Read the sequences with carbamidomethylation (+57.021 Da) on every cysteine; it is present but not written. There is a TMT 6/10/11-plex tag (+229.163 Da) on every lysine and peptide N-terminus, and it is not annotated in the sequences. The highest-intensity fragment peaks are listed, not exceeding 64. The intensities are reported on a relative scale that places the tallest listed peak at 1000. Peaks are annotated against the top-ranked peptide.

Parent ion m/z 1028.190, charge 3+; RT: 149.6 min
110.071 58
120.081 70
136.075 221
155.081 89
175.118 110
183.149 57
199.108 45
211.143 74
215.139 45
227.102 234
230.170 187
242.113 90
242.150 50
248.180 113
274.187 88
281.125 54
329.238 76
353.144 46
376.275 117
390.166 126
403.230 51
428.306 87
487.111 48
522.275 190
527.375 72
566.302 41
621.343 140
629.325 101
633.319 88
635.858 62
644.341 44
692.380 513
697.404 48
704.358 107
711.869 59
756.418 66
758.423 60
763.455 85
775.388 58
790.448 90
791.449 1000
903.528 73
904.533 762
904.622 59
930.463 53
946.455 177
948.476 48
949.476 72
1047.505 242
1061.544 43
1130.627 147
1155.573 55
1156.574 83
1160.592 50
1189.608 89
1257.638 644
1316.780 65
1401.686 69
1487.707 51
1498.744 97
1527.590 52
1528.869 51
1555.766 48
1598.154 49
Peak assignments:
791.449 b5
904.533 b6
1257.638 y12
692.380 b4
1047.505 y10
227.102 int(PE)
136.075 imm Y
522.275 b2
230.170 tag ion
946.455 y9
1130.627 b8
621.343 b3
390.166 int(PEY)
175.118 y1
704.358 y6
629.325 y12 2+
1498.744 y15
242.113 int(SGP)
155.081 int(GP)
633.319 y5
274.187 y2
763.455 a5
211.143 int(IP)
120.081 imm F
1401.686 y14
775.388 y7
183.149 int(IP-CO)
403.230 y3
1160.592 y11
1555.766 y16
215.139 int(LT)
199.108 int(PE-CO)
Assignment: YEVAVIPEYFSGPGSPLTGNAATEEVR
Certainty: firm, 99%
Modifications: only the fixed ones
Molecular formula: C136[13C]4H213N32[15N]O45
Monoisotopic mass: 3081.5498 Da
From protein: Collagen type XII alpha 1 chain (COL12A1, A0ABI7XGY5)
Organism: Felis catus
Neutral mass: 3081.548 Da
Order not fixed by the main ion series: Y1-E2, P7-E8, Y9-S11, G14-S15, G19-N20, T23-E24

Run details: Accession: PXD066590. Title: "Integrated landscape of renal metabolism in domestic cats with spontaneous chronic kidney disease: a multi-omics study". Taxon: Felis catus. Sample details: material: kidney cortex. Protease used: trypsin. Acquisition was done on Orbitrap Fusion Lumos.